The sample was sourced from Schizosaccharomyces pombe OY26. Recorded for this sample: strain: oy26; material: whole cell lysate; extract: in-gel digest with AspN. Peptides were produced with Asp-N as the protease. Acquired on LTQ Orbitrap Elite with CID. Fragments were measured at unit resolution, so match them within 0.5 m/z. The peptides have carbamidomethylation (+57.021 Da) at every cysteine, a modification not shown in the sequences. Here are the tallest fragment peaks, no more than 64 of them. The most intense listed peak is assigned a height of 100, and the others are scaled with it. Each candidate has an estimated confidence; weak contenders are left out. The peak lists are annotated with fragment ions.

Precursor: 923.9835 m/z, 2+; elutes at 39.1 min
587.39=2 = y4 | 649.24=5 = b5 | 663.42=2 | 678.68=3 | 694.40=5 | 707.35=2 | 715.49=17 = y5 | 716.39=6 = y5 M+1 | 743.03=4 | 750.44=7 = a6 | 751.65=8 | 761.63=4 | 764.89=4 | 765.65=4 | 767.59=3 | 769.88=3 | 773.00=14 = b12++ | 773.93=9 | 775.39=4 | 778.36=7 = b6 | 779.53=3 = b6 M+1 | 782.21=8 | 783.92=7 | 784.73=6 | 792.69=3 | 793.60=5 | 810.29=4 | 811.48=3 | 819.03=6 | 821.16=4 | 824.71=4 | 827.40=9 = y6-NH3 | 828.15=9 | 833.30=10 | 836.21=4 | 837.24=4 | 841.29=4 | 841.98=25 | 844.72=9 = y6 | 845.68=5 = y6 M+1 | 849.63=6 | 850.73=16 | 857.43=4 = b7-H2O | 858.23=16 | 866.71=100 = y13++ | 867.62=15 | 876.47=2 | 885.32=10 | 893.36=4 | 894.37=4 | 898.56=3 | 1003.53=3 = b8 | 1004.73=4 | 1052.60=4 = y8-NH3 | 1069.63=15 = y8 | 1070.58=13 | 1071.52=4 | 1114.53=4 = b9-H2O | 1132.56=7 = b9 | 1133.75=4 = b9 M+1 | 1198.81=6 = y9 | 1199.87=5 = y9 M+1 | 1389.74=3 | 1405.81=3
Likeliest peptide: DTYIREPKEKQRHF
Reliability: 99%
Calculated mass: 1845.9486 Da; From protein: Ribonucleoside-diphosphate reductase small chain (suc22, P36603); Position in protein: 178-191; Precursor neutral mass: 1845.952 Da; Residues whose order the peaks leave open: T2-R5, P7-K8, Q11-R12, H13-F14